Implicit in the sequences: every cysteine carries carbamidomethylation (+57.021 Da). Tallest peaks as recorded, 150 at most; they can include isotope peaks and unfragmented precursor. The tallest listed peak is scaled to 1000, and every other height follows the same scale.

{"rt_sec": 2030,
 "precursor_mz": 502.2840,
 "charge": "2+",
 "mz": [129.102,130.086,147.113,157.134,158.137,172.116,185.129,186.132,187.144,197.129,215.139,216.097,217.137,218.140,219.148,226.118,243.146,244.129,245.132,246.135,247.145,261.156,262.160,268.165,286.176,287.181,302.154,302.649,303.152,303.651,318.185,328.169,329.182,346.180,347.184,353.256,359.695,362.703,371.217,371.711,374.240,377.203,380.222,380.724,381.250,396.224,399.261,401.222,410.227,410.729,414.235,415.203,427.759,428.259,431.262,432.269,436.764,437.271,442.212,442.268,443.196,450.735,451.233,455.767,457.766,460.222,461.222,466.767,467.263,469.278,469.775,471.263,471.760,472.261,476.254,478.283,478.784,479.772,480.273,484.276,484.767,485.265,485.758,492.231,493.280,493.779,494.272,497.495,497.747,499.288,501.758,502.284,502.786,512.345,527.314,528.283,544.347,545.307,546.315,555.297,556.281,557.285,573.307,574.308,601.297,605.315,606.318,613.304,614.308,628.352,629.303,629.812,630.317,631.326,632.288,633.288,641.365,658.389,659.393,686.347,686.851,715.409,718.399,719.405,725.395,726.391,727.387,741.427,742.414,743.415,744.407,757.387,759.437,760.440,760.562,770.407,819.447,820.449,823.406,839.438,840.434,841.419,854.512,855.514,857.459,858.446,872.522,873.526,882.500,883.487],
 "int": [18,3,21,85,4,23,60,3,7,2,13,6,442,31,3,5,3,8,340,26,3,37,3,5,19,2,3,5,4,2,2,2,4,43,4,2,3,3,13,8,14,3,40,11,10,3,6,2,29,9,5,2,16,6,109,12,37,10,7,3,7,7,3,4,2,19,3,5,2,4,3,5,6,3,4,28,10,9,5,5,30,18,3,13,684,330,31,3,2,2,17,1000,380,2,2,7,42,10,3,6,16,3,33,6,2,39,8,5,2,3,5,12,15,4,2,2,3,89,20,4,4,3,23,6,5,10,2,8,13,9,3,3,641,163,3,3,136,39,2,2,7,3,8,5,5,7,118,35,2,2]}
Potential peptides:
- MLTNLGLNK (99%)
Chemical formula: C43H78N12O13S | Intensity explained: 85% | Cleavages seen: 8 of 8
Peak labels: 129.102 y1-H2O, 130.086 y1-NH3, 147.113 y1, 187.144 int LT-CO, 197.129 int LT-H2O, 215.139 int LT, 216.097 int TN, 217.137 a2, 218.140 a2 isotope, 243.146 y2-H2O, 244.129 y2-NH3, 245.132 b2, 246.135 b2 isotope, 261.156 y2, 262.160 y2 isotope, 318.185 a3, 328.169 b3-H2O, 329.182 int LTN, 346.180 b3, 347.184 b3 isotope, 371.217 y7-H2O++, 371.711 y7-NH3++, 374.240 y3, 380.222 y7++, 380.724 y7++ isotope, 414.235 y4-NH3, 427.759 y8-H2O++, 428.259 y8-H2O++ isotope, 431.262 y4, 432.269 y4 isotope, 436.764 y8++, 442.212 b4-H2O, 442.268 int LTNL, 443.196 b4-NH3, 460.222 b4, 461.222 b4 isotope, 493.280 parent-H2O++, 493.779 parent-H2O++ isotope, 502.284 parent++, 502.786 parent++ isotope, 527.314 y5-NH3, 544.347 y5, 555.297 b5-H2O, 556.281 b5-NH3, 557.285 b5-NH3 isotope, 573.307 b5, 574.308 b5 isotope, 613.304 b6-NH3, 614.308 b6-NH3 isotope, 641.365 y6-NH3, 658.389 y6, 659.393 y6 isotope, 725.395 b7-H2O, 726.391 b7-NH3, 741.427 y7-H2O, 742.414 y7-NH3, 743.415 y7-NH3 isotope, 759.437 y7, 760.440 y7 isotope, 839.438 b8-H2O, 840.434 b8-NH3, 854.512 y8-H2O, 855.514 y8-H2O isotope, 857.459 b8, 872.522 y8, 873.526 y8 isotope
Further peaks fit a co-eluting peptide: AITILDTEK/2 at m/z 502.29, with 185.129 b2, 286.176 b3, 377.203 y3, 399.261 b4, 492.231 y4, 512.345 b5, 605.315 y5, 718.399 y6, 819.447 y7

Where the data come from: The sample: run type: standard. These are HCD spectra. The sample consists of synthetic peptides.